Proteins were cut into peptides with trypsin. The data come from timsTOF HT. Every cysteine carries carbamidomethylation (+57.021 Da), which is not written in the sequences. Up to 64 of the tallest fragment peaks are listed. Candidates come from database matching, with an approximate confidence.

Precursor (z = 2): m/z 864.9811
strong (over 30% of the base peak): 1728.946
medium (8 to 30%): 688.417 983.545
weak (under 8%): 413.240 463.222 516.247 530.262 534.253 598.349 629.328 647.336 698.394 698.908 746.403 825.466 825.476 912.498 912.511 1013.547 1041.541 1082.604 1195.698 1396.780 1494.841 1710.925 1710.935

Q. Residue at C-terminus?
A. R = arginine.

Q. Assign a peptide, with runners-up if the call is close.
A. SFVEALVASHPGFIVR (0.99)

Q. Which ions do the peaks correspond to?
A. int VEAL (413.240); b(4) (463.222); b(5)-H2O (516.247); b(5) (534.253); y(11)^2 (598.349); b(6)-H2O (629.328); b(6) (647.336); y(6) (688.417); y(13)^2 (698.394); b(7) (746.403); y(7) (825.476); y(8) (912.511); y(9) (983.545); a(10) (1013.547); b(10) (1041.541); y(10) (1082.604); y(11) (1195.698); y(14) (1494.841); precursor (1728.946)